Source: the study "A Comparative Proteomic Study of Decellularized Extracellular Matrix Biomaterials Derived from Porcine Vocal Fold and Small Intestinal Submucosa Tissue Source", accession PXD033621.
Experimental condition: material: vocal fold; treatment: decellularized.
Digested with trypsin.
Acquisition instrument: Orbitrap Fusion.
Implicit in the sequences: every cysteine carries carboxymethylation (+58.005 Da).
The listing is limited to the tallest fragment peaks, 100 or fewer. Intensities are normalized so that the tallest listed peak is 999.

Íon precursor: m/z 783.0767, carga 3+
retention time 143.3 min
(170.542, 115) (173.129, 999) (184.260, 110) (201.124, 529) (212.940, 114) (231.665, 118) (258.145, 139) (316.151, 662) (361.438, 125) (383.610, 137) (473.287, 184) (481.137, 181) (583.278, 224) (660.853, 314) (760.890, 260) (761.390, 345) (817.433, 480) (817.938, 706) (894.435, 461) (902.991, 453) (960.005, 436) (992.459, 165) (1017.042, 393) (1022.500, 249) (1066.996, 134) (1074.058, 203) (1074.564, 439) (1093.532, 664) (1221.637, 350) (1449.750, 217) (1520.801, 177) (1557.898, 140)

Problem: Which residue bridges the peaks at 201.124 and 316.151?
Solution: For a gap of 115.027, the match is aspartate (D), with residue mass 115.027.

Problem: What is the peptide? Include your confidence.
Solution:
  SLDLDGIIAEVKAQYEEIANR (firm)

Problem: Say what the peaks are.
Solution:
mz,ion
173.13,a2
817.94,y14++ M+1
1093.53,y9
316.15,b3
201.12,b2
817.43,y14++
894.44,y7
1074.56,y19++ M+1
960.01,y17++
1221.64,y10
761.39,y13++ M+1
660.85,y11++
760.89,y13++
1022.50,y8
583.28,b6-H2O
1449.75,y12
1074.06,y19++
473.29,y4
1520.80,y13

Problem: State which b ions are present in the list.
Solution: b2 and b3.

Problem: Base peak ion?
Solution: mz=173.129; ion=a2; description=the first 2 residues (SL), charge 1+, minus CO